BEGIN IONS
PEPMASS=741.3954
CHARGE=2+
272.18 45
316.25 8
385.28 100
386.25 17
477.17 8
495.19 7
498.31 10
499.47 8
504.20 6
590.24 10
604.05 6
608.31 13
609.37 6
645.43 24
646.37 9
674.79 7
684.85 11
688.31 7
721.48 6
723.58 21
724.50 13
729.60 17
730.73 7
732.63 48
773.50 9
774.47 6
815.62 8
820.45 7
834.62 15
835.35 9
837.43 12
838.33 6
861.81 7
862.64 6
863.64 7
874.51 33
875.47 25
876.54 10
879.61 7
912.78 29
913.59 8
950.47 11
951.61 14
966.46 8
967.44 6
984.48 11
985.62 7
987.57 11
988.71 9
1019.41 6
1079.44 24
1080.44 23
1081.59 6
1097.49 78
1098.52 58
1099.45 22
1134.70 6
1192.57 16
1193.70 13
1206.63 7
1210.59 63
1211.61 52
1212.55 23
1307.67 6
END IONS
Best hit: MSEFITQFILPR, very high
Modifications: none | Monoisotopic mass: 1480.7748 Da | Share of listed intensity explained: 64% | Species: Ceratopteris richardii
Peak annotations: y3 at 385.28 | b9 at 1097.49 | b10 at 1210.59 | b9 isotope at 1098.52 | b10 isotope at 1211.61 | parent-18^2+ at 732.63 | y2 at 272.18 | y7 at 874.51 | y5 at 645.43 | y3 isotope at 386.25 | b10-18 at 1192.57 | b10-18 isotope at 1193.70 | b5 at 608.31 | b7 at 837.43 | y8 at 987.57 | b8 at 984.48 | b5-18 at 590.24 | y4 at 498.31 | y6 at 773.50 | y5 isotope at 646.37 | b8-18 at 966.46 | b4-18 at 477.17 | b8 isotope at 985.62 | b4 at 495.19 | b7-17 at 820.45 | b5 isotope at 609.37 | b7 isotope at 838.33 | y9 at 1134.70 | b11 at 1307.67 | y6 isotope at 774.47

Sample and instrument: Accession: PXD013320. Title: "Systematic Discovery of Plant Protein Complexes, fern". Sample organism: Ceratopteris richardii. Sample conditions: run type: fraction series; material: frond extract; extract: native extract, size exclusion chromatography. Proteins were digested with trypsin. Acquired on Orbitrap Fusion. Expect fragment mass errors of up to 0.5 m/z.